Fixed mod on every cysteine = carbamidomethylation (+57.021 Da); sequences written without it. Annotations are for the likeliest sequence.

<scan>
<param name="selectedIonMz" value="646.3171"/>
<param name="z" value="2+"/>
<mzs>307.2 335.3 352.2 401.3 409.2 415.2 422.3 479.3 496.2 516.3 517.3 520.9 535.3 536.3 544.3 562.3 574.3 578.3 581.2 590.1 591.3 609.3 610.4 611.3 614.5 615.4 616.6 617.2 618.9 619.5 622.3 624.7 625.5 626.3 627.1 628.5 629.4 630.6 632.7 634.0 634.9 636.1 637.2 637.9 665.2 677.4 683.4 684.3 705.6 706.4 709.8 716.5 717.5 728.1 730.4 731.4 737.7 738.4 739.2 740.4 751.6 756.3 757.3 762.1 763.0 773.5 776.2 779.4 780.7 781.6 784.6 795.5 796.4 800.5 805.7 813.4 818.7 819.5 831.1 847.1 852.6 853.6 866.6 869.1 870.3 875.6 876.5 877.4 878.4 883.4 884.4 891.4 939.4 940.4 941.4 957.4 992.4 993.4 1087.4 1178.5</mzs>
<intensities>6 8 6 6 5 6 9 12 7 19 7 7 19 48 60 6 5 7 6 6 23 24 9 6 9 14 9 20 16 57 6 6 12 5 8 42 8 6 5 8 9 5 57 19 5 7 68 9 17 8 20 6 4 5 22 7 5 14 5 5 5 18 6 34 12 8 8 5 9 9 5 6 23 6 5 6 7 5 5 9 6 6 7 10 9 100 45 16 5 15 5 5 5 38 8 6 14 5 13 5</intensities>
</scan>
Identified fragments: 335.3 is y3; 352.2 is b3; 409.2 is b4; 422.3 is y4; 479.3 is y5; 496.2 is b5; 536.3 is y6; 544.3 is y11^2; 581.2 is a6; 591.3 is b6-H2O; 609.3 is b6; 610.4 is b6 iso1; 637.2 is p-H2O^2; 683.4 is y7; 684.3 is y7 iso1; 738.4 is b7-H2O; 739.2 is b7-H2O iso1; 756.3 is b7; 757.3 is b7 iso1; 779.4 is y8-NH3; 796.4 is y8; 813.4 is b8; 883.4 is y9; 884.4 is y9 iso1; 939.4 is b10-H2O; 940.4 is y10; 941.4 is y10 iso1; 957.4 is b10; 1087.4 is y11
Sequence: GFFGSLFGGSSTK
Confidence: 99%
Modifications: none
Theoretical neutral mass: 1290.6245 Da
Matched intensity: 38%
Backbone bonds with an ion: 9 of 12
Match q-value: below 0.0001
Protein match: Alpha-soluble NSF attachment protein (CGI_10011129, K1P541)
Order not shown by the fragments: G1-F2, S11-K13

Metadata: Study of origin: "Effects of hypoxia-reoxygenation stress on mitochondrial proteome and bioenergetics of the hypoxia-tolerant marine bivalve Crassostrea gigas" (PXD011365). Taxon: Magallana gigas. Protease: trypsin. Fragment tolerance: 0.5 m/z.